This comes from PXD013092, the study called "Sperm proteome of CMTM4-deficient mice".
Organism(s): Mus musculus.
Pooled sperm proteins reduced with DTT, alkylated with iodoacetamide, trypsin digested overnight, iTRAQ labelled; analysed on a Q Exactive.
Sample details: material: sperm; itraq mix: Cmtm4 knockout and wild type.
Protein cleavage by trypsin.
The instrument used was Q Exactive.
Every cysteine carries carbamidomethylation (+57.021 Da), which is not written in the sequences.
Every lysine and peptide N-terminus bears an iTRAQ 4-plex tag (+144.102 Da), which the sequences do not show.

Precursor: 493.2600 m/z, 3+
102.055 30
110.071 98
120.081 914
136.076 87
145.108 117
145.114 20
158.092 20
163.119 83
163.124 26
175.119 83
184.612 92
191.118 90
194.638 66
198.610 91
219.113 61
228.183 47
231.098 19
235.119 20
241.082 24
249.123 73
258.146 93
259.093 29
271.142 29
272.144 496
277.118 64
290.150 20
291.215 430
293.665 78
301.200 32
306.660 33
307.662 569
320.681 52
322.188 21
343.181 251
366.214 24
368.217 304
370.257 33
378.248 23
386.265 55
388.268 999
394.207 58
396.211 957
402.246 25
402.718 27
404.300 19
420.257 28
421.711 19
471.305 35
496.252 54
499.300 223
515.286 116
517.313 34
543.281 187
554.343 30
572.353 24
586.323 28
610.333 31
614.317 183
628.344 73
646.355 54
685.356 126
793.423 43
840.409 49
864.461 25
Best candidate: GGHFAAFEEPK 99%
Chemical formula: C63[13C]6H100N16[15N]2O18
Precursor error: -1.6 ppm
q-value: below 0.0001
Taxon: Mus musculus
Order not fixed by the main ion series: G1-H3
Assigned peaks: imm E at 102.055, imm H at 110.071, imm F at 120.081, tag ion at 145.108, internal FA-CO at 191.118, y2++ at 194.638, b3++ at 198.610, internal FA at 219.113, internal EE-CO at 231.098, internal EE-H2O at 241.082, internal FE-CO at 249.123, internal EE at 259.093, b4++ at 272.144, internal FE at 277.118, internal FAA at 290.150, y1 at 291.215, b5++ at 307.662, b6++ at 343.181, a3 at 368.217, y2-H2O at 370.257, y2 at 388.268, b3 at 396.211, y3-H2O at 499.300, a4 at 515.286, y3 at 517.313, b4 at 543.281, a5 at 586.323, b5 at 614.317, y4-H2O at 628.344, y4 at 646.355, b6 at 685.356, y5 at 793.423, y6 at 864.461